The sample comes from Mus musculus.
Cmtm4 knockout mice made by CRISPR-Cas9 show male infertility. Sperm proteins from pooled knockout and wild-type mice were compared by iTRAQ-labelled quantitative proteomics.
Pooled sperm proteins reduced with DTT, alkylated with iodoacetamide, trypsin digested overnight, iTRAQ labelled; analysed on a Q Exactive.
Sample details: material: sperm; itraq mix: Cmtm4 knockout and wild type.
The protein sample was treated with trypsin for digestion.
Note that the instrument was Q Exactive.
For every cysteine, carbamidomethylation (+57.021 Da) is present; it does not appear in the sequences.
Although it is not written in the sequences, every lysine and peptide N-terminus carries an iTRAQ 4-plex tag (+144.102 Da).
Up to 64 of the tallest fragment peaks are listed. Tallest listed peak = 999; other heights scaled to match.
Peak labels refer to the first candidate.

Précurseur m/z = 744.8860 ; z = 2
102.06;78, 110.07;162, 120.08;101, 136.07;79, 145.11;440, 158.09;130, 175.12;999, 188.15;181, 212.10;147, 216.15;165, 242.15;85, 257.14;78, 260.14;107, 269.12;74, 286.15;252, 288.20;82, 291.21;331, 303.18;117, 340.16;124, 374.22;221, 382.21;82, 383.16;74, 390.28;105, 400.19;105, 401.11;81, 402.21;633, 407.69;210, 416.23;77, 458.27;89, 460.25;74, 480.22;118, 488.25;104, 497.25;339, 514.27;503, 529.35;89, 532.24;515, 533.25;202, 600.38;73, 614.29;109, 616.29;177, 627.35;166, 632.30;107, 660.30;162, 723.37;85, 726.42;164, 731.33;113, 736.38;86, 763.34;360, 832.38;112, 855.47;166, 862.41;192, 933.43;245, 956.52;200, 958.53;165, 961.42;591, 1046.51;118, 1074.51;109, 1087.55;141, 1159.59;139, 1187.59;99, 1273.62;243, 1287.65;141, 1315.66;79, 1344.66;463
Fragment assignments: {"y1 +R": 175.12, "y2 +Q": 303.18, "y4 +PN": 514.27, "y5 +L": 627.35, "y6 +V": 726.42, "y7 +E": 855.47, "y8 +T": 956.52, "y9 +M": 1087.55, "y11 +GE": 1273.62, "b1 +A": 216.15, "b3 +GE": 402.21, "b4 +M": 533.25, "b6 +TE": 763.34, "b7 +V": 862.41, "y1-NH3": 158.09, "y2-NH3": 286.15, "y3-NH3": 400.19, "y4-NH3": 497.25, "b5-H2O": 616.29, "a1": 188.15, "a3": 374.22, "parent-NH3++": 736.38, "internal PN": 212.10, "internal PNQ": 340.16, "imm E": 102.06, "whole tag": 145.11}
Likeliest peptide: AGEMTEVLPNQR
Match confidence: 0.99
Runners-up: none in contention
Matched intensity: 54%
Cleavages seen: 9 of 11
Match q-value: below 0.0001
Neutral mass: 1487.757 Da